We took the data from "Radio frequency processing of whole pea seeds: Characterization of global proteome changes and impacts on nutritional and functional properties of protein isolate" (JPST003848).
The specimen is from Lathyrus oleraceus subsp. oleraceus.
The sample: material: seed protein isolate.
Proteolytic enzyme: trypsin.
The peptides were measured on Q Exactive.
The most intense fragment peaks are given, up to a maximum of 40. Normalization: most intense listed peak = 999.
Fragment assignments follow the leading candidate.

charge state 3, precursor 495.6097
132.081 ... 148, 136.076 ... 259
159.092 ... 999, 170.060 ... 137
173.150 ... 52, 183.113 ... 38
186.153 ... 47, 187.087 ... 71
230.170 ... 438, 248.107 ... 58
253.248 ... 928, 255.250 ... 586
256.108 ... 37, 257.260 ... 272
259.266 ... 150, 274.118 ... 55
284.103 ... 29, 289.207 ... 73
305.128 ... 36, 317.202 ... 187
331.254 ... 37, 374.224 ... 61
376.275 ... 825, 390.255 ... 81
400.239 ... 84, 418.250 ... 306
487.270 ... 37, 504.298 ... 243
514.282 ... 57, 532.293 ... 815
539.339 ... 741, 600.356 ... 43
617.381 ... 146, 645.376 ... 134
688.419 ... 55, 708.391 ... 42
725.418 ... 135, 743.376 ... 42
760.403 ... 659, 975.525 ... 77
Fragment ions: {"y1": 376.275, "y2": 539.339, "y3": 725.418, "b1": 317.202, "b2": 418.250, "b3": 532.293, "b4": 645.376, "b5": 760.403, "y3-17": 708.391, "b2-18": 400.239, "b3-18": 514.282, "b5-17": 743.376, "a1": 289.207, "a2": 390.255, "a3": 504.298, "a4": 617.381, "imm. Y": 136.076, "imm. W": 159.092, "whole tag": 230.170}
Suggested sequence: [TMT6plex]-STNLDWYK[TMT6plex] (prob. 0.99)
Elemental formula: C63[13C]8H107N13[15N]2O19; Calculated mass: 1483.8077 Da; Precursor error: -0.3 ppm; Bonds covered: 7 of 7; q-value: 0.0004; Neutral mass: 1483.807 Da